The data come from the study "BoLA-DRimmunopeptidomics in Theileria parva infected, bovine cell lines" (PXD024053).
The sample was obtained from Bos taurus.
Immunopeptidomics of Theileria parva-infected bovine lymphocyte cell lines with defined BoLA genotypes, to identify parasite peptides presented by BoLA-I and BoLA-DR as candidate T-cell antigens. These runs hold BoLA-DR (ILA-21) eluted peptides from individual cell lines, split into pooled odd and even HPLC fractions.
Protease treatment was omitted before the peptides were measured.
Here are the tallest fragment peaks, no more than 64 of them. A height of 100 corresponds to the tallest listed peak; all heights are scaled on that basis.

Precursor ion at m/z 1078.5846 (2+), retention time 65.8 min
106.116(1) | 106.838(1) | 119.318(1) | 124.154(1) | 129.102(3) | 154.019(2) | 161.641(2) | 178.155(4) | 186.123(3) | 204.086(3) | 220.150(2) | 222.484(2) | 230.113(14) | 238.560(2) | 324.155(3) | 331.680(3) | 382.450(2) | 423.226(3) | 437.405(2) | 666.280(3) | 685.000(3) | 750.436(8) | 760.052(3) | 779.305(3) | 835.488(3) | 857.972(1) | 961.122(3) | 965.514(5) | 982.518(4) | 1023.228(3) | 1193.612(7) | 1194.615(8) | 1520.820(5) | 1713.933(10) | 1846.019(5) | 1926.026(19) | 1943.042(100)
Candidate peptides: {"NVPPEVTLLPNKPVELGEPN": 0.90}
Modifications: none
Formula: C97H158N24O31
Calculated monoisotopic mass: 2155.1525 Da
Precursor mass error: +1.0 ppm
Explained intensity: 66%
Cleavages seen: 5 of 19
Precursor neutral mass: 2155.155 Da
Residues whose order the peaks leave open: N1-V2, P3-V6, T7-L9, P10-N11, K12-E18, P19-N20
Ions assigned:
- y2, 230.11
- y9, 982.52
- y11, 1193.61
- y14, 1520.82
- y18, 1943.04
- y18-NH3, 1926.03
- a2, 186.12
- PPE internal, 324.16
- y11 iso1, 1194.62